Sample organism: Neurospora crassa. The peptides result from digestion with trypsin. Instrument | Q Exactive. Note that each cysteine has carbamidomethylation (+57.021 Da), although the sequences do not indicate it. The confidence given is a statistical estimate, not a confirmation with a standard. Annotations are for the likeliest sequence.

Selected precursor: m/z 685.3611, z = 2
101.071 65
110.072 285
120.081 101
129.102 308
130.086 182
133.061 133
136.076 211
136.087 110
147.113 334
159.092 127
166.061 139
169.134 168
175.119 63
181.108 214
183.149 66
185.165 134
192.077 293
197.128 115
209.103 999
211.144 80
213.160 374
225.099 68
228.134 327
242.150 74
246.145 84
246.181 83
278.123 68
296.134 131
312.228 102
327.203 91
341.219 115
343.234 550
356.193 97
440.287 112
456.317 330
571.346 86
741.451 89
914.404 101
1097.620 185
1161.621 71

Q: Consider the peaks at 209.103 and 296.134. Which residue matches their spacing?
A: The residue mass of serine (S) is 87.032, which matches the gap of 87.031.

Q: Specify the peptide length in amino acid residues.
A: It contains 13 residues.

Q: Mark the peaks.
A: y1 +K (147.113), y2 +V (246.181), y3 +P (343.234), y4 +L (456.317), y5 +D (571.346), y7 +GI (741.451), y11 (1161.621), b2 +AH (209.103), b3 +S (296.134), b9 (914.404), y1-18 (129.102), y1-17 (130.086), y11-64 (1097.620), b3-18 (278.123), a2 (181.108), internal PV-28 (169.134), internal LP-28 (183.149), internal PV (197.128), internal LP (211.144), internal HS (225.099), imm. H (110.072)

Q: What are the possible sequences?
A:
1. AHSSM(ox)VGIDLPVK (secure, 99%)

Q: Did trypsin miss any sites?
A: No missed sites.

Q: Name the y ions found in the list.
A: y1, y2, y3, y4, y5, y7 and y11.

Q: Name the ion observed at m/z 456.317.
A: The peak at m/z 456.317 comes from y4, that is, the last 4 residues (LPVK), charge 1+.

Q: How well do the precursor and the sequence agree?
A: Against the calculated m/z of 685.3608, the error is +0.4 ppm.